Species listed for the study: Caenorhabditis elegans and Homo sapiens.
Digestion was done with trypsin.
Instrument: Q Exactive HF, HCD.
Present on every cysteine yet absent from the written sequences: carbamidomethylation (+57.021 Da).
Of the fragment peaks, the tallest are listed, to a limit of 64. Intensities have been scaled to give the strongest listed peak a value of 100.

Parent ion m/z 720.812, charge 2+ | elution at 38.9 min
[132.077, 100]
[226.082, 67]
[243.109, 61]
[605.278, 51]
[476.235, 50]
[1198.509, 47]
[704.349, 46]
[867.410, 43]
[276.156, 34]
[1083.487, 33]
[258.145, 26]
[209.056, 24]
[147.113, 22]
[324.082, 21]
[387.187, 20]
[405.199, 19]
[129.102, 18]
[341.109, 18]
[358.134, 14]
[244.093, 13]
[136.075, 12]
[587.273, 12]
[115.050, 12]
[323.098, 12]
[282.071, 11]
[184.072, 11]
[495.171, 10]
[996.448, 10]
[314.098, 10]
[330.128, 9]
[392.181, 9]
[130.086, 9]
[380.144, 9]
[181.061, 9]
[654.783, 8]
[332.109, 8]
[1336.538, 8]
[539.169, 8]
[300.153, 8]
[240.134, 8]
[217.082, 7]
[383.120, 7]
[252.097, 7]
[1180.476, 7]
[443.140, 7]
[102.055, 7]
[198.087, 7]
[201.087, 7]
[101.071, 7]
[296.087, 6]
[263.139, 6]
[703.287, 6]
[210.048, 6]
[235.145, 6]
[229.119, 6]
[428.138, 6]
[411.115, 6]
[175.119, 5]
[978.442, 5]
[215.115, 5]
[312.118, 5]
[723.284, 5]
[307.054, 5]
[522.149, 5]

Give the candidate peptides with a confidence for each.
{"NQDSEYVEAEEK": "99%"}

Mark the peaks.
101.071 imm Q; 102.055 imm E; 129.102 y1-18; 130.086 y1-17; 136.075 imm Y; 147.113 y1; 201.087 internal-EA; 215.115 a2; 217.082 internal-SE; 226.082 b2-17; 229.119 internal-VE; 235.145 internal-YV-28; 243.109 b2; 244.093 internal-QD; 258.145 y2-18; 263.139 internal-YV; 276.156 y2; 300.153 internal-VEA; 312.118 internal-EAE-18; 314.098 internal-DSE-18; 330.128 internal-EAE; 332.109 internal-DSE; 341.109 b3-17; 358.134 b3; 380.144 internal-SEY; 387.187 y3-18; 392.181 internal-EYV; 405.199 y3; 428.138 b4-17; 476.235 y4; 495.171 internal-DSEY; 587.273 y5-18; 605.278 y5; 654.783 y11-18^2+; 704.349 y6; 867.410 y7; 978.442 y8-18; 996.448 y8; 1083.487 y9; 1198.509 y10

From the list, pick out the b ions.
b2 and b3.

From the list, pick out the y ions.
y1, y2, y3, y4, y5, y6, y7, y8, y9 and y10.

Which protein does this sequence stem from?
Vitellogenin-4 (vit-4, P18947, Caenorhabditis elegans), residues 949 to 960; number of other genes with the same peptide: 1.